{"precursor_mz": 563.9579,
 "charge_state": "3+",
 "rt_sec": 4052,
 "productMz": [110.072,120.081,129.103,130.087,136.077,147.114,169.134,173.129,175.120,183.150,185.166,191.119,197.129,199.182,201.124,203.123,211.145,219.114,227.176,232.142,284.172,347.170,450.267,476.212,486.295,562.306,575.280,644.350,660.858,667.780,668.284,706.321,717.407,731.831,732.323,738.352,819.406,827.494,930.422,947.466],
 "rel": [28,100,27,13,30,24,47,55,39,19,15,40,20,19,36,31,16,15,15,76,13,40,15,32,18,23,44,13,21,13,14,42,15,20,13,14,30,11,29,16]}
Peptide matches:
* AFQSPLVQLMVEN[Deamidated]GR [99%]
PTMs: deamidation on N13
Chemical formula: C74H120N20O23S
Precursor error: -2.2 ppm
Share of listed intensity explained: 46%
Backbone bonds with an ion: 9 of 14
Observed mass: 1688.852 Da
Fragment matches: 120.081 immonium F, 175.120 y1, 183.150 PL-CO internal, 191.119 a2, 211.145 PL internal, 219.114 b2, 232.142 y2, 347.170 b3, 476.212 y4, 575.280 y5, 706.321 y6, 819.406 y7, 947.466 y8

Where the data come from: The proteins had been digested by trypsin. Note that fragmentation was by HCD.